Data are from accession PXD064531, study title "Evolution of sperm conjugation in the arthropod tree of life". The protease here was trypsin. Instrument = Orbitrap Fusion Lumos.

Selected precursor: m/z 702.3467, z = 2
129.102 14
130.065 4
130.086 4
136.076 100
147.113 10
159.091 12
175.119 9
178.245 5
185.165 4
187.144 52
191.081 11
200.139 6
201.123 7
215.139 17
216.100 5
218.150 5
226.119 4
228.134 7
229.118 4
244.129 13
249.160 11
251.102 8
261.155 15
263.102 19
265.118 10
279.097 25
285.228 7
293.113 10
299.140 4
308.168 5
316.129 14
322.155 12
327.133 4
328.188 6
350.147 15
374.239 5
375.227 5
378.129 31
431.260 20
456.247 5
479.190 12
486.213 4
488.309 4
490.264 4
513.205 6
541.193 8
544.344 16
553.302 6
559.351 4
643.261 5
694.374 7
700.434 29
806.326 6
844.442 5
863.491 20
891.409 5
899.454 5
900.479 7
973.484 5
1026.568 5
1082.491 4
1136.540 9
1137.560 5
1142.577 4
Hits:
1. [Acetyl]-GYDYYGVLGLNK - secure
Modifications: acetylation on the N-terminus
Formula: C66H94N14O20
Precursor mass error: +1.4 ppm
Intensity explained: 51%
Bonds covered: 9 of 11
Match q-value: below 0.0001
Peaks accounted for: [(147.113, "y(1) +K"), (261.155, "y(2) +N"), (374.239, "y(3) +L"), (431.260, "y(4) +G"), (544.344, "y(5) +L"), (700.434, "y(7) +GV"), (863.491, "y(8) +Y"), (1026.568, "y(9) +Y"), (263.102, "b(2) +[Acetyl]-GY"), (378.129, "b(3) +D"), (541.193, "b(4) +Y"), (129.102, "y(1)-18"), (130.086, "y(1)-17"), (244.129, "y(2)-17"), (200.139, "LN-28 internal"), (228.134, "LN internal"), (251.102, "YD-28 internal"), (279.097, "YD internal"), (299.140, "YY-28 internal"), (327.133, "YY internal"), (136.076, "immonium Y")]